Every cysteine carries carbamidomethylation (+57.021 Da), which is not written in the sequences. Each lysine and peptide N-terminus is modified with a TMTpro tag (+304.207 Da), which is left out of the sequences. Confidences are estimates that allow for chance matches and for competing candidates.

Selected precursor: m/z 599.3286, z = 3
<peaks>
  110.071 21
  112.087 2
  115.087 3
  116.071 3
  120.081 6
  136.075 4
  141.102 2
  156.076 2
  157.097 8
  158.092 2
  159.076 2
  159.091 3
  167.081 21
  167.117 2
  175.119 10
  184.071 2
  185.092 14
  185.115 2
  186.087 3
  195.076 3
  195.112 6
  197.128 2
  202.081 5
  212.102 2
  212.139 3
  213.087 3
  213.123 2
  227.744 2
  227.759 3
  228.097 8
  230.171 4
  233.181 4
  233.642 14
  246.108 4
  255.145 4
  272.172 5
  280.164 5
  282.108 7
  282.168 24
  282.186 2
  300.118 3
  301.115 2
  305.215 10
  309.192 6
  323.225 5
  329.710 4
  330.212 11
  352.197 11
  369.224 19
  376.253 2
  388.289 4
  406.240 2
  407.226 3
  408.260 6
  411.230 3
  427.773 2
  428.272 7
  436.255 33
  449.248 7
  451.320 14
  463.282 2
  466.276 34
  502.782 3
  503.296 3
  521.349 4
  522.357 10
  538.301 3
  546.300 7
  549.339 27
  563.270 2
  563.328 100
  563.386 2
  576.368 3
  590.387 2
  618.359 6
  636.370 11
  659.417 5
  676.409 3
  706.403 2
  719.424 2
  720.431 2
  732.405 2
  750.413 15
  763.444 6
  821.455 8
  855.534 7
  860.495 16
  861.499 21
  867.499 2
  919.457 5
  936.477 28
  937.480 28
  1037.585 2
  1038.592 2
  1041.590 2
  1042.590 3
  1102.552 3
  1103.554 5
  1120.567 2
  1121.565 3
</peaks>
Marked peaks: y1 175.119, y2 272.172, y3 369.224, y3(2+) 185.115, y4 466.276, y4(2+) 233.642, y5 563.328, y5(2+) 282.168, y6 676.409, y7 763.444, y8 860.495, b1 436.255, b2 549.339, b3 636.370, b4 750.413, b5 821.455, b6 936.477, b8 1120.567, y1-NH3 158.092, y2-NH3 255.145, y3-NH3 352.197, y4-NH3 449.248, y5-NH3 546.300, b3-H2O 618.359, b4-H2O 732.405, b6-NH3 919.457, b8-H2O 1102.552, a1 408.260, internal PS-CO 157.097, internal PS-H2O 167.081, internal PP-CO 167.117, internal SN-H2O 184.071, internal PS 185.092, internal NA 186.087, internal PP 195.112, internal SN 202.081, internal DP 213.087, internal DPS-H2O 282.108, internal DPS 300.118, internal NAD 301.115, imm. R-NH3 112.087, whole tag 305.215, b6 isotope 937.480, b8 isotope 1121.565
Ranking:
#1 MISNADPSIPPPPR (confidence 0.99)
Formula: C73[13C]7H131N19[15N]2O23S | Theoretical neutral mass: 1794.9623 Da | Error: +0.9 ppm | Bond coverage: 13 of 13 | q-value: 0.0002 | From protein: Epidermal growth factor receptor kinase substrate 8 (EPS8, Q12929) | Organism: Homo sapiens

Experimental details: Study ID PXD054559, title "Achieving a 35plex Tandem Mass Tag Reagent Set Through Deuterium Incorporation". The analysed material came from Homo sapiens. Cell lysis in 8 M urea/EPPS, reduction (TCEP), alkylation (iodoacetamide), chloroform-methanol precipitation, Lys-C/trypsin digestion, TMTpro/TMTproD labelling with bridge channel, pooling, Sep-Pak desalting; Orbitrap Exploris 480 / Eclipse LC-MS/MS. Sample details: material: cells. Digestion was done with trypsin. The spectra were recorded with HCD fragmentation.